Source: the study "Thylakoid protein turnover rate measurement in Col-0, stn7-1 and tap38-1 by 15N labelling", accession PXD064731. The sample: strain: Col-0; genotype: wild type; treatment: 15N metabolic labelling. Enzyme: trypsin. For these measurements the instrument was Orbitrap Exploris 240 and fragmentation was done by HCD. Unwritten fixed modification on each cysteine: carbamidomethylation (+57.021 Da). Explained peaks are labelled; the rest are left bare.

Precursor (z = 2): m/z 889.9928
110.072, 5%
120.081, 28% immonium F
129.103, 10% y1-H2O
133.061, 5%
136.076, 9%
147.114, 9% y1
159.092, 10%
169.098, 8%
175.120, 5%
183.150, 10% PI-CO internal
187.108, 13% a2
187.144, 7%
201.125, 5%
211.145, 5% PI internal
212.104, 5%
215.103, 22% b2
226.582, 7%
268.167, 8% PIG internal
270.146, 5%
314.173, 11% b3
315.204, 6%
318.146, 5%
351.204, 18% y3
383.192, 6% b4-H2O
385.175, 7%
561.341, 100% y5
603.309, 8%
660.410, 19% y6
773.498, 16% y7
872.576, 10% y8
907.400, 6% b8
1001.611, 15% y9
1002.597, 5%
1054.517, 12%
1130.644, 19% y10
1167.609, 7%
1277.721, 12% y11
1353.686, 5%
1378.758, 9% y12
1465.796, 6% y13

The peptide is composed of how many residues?
Its length is 16 residues.

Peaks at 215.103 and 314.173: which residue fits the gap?
The observed gap, 99.070, agrees with the residue mass of valine (V), 99.068.

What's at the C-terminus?
That is lysine (K).

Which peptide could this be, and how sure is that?
VDVSTFEEVLVPIGFK
Certainty: 0.99

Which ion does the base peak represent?
That peak, m/z 561.341, is y5: the last 5 residues (PIGFK), charge 1+.

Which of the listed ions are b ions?
b2, b3 and b8.